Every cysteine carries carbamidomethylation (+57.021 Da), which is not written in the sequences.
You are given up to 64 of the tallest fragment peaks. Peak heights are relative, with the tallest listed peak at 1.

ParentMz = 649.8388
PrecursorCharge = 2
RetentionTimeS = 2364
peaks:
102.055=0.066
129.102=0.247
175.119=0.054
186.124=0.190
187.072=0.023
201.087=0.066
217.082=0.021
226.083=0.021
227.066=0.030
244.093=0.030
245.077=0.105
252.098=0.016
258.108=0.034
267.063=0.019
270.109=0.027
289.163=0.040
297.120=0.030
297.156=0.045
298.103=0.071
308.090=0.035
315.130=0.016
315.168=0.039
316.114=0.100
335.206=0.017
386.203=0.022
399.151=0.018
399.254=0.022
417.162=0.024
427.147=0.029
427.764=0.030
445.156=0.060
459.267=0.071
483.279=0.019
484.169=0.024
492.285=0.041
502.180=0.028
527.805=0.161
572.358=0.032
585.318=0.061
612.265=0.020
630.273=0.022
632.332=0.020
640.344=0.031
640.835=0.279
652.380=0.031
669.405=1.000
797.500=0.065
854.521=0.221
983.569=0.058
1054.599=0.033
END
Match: EN[Deamidated]AEGKPLGINR [99%]
Modified residues: deamidation on N2; Chemical formula: C54H91N17O20; Theoretical neutral mass: 1297.6626 Da; Matched intensity: 86%; Bonds covered: 10 of 11; Stretches of unproven order: G9-I10
Fragment ions: 102.06 [a1]; 175.12 [y1]; 186.12 [GK internal]; 187.07 [N[Deamidated]A internal]; 201.09 [AE internal]; 217.08 [a2]; 227.07 [b2-H2O]; 245.08 [b2]; 258.11 [AEG internal]; 289.16 [y2]; 297.16 [EGK-H2O internal]; 298.10 [b3-H2O]; 315.17 [EGK internal]; 316.11 [b3]; 335.21 [y6++]; 386.20 [AEGK internal]; 399.25 [y7++]; 417.16 [a4]; 427.15 [b4-H2O]; 427.76 [y8++]; 445.16 [b4]; 459.27 [y4]; 483.28 [y9-H2O++]; 484.17 [b5-H2O]; 492.29 [y9++]; 502.18 [b5]; 527.81 [y10++]; 572.36 [y5]; 585.32 [y11++]; 612.27 [b6-H2O]; 630.27 [b6]; 640.84 [prec-H2O++]; 652.38 [y6-NH3]; 669.41 [y6]; 797.50 [y7]; 854.52 [y8]; 983.57 [y9]; 1054.60 [y10]

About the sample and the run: Conditions of this sample: organism: Ixodes scapularis; material: saliva. The protease used was trypsin. Instrument = Q Exactive.